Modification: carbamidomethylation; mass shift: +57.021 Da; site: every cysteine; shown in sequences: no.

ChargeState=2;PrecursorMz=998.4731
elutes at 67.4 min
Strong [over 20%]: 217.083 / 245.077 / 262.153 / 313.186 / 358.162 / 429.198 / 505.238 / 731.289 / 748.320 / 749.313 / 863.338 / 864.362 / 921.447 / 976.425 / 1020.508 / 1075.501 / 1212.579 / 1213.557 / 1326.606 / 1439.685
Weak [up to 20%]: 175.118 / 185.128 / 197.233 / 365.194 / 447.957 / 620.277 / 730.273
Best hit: DELAQLNHVIDQDNESR (almost certain)
Modified residues: none; Formula: C81H130N26O33; Theoretical neutral mass: 1994.9294 Da; Error: +1.1 ppm; Bond coverage: 13 of 16; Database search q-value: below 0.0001; From protein: Elongation factor Ts (tsf, Q04HW4); Protein positions: 204-220; Taxon: Streptococcus pneumoniae; Measured neutral mass: 1994.932 Da
Peaks accounted for: 175.118 -> y1, 185.128 -> internal-LA, 217.083 -> a2, 245.077 -> b2, 262.153 -> y2, 313.186 -> internal-LAQ, 358.162 -> b3, 365.194 -> internal-LNH, 429.198 -> b4, 505.238 -> y4, 731.289 -> y6-17, 748.320 -> y6, 863.338 -> y7, 921.447 -> b8, 976.425 -> y8, 1020.508 -> b9, 1075.501 -> y9, 1212.579 -> y10, 1326.606 -> y11, 1439.685 -> y12

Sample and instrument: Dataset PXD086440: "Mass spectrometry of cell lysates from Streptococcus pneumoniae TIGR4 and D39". Organisms in this study: Streptococcus pneumoniae TIGR4 and Streptococcus pneumoniae D39. Conditions of this sample: strain: TIGR4; genotype: wild type; material: cell lysate; extract: size-exclusion fractions 4-5, >10 kDa, SDS-PAGE band. Protease: trypsin. Spectra were acquired on Q Exactive HF.